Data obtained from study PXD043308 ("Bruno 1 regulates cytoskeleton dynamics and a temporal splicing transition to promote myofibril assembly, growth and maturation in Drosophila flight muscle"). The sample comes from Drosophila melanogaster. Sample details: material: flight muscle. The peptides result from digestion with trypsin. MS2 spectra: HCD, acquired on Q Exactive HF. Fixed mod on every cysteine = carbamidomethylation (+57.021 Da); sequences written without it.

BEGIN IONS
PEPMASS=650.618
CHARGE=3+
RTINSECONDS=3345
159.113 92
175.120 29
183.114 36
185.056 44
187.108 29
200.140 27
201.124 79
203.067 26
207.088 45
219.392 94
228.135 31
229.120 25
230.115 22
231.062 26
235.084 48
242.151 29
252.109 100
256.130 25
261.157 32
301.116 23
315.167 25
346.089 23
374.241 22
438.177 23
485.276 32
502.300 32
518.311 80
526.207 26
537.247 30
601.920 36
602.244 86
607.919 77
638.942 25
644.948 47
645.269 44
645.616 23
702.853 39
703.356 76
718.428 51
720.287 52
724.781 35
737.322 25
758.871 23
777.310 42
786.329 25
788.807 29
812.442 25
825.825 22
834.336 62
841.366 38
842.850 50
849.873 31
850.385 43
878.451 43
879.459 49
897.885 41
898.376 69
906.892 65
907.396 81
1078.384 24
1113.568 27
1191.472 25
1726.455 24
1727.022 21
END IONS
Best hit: HNDAVAEMAEQVDQLNK, carrying a calcium ion in place of two protons (+37.947 Da) at an undetermined site (strong)
Identified fragments:
y2: 261.157
y3: 374.241
y4: 502.300
y15^2: 849.873
y16^2: 906.892
b2: 252.109
b4: 438.177
b5: 537.247
b7: 737.322
b13^2: 724.781
b14^2: 788.807
y4-NH3: 485.276
y15-NH3^2: 841.366
y16-H2O^2: 897.885
y16-NH3^2: 898.376
b2-NH3: 235.084
precursor-NH3^3: 644.948
int. AVA: 242.151
int. NDA: 301.116
y16^2 M+1: 907.396